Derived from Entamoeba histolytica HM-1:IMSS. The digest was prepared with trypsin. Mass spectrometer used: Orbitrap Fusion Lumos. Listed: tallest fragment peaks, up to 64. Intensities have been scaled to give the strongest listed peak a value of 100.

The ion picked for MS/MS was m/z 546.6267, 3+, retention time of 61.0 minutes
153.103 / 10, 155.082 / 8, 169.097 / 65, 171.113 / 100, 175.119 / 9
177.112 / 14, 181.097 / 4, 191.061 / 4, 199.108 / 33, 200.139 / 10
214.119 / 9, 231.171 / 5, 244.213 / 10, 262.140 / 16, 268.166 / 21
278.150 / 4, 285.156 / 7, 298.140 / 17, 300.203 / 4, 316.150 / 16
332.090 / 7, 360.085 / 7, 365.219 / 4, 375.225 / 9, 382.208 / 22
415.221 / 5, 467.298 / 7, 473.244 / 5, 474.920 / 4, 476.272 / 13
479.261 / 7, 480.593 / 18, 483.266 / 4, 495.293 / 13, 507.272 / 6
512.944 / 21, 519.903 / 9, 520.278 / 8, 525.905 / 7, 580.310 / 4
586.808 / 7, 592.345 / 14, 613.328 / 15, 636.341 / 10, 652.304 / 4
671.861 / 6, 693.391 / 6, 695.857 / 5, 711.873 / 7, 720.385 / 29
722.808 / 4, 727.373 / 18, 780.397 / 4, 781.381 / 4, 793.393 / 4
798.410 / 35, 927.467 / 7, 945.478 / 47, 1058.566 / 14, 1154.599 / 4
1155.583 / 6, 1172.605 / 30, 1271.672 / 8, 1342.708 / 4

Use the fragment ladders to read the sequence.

Precursor record: m/z 546.6267 | charge 3+ | neutral mass 1636.858 Da.

y ions read from the C-terminal end; the starting point is water plus a proton (19.018):
y2 262.140: +243.122 = a gap (could be D + K, or R + S, in either order)
y3 375.225: +113.085 = L/I
y4 476.272: +101.047 = T
y5 613.328: +137.056 = H
y6 727.373: +114.045 = N
y7 798.410: +71.037 = A
y8 945.478: +147.068 = F
y9 1058.566: +113.088 = L/I
y10 1172.605: +114.039 = N
y11 1271.672: +99.067 = V
y12 1342.708: +71.036 = A
From: last y ion; to: whole peptide (MH+); difference: 295.16 = an unread stretch

Reading from the N-terminal end, the b series starts at a proton (1.007):
b2 199.108: +198.101 = a gap (could be P + T, in either order)
b ion 580.310: +381.202 = an unread stretch
b ion 693.391: +113.081 = L/I

Joining the ladders at b 199.108 and y 1342.708: 97.06 = P

Result: [198.101]PAVNLFANHTL[243.122], incomplete where a mass is shown. L is written for L/I.

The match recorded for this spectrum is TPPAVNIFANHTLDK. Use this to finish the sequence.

198.101: TP, 198.100 by calculation
243.122: DK, 243.122 by calculation
Whole peptide: calculated 1636.857 Da, measured 1636.858.

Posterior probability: 0.99
Annotated peaks: 262.140 = y2; 375.225 = y3; 476.272 = y4; 613.328 = y5; 727.373 = y6; 798.410 = y7; 945.478 = y8; 473.244 = y8²⁺; 1058.566 = y9; 1172.605 = y10; 586.808 = y10²⁺; 1271.672 = y11; 636.341 = y11²⁺; 1342.708 = y12; 671.861 = y12²⁺; 720.385 = y13²⁺; 480.593 = y13³⁺; 512.944 = y14³⁺; 199.108 = b2; 580.310 = b6; 693.391 = b7; 780.397 = y7-H2O; 781.381 = y7-NH3; 927.467 = y8-H2O; 1154.599 = y10-H2O; 1155.583 = y10-NH3; 711.873 = y13-NH3²⁺; 181.097 = b2-H2O; 278.150 = b3-H2O; 171.113 = a2; 268.166 = a3; 169.097 = internal-PA; 214.119 = internal-VN; 285.156 = internal-AVN; 365.219 = internal-PPAV; 382.208 = internal-PAVN; 479.261 = internal-PPAVN; 495.293 = internal-PAVNI; 592.345 = internal-PPAVNI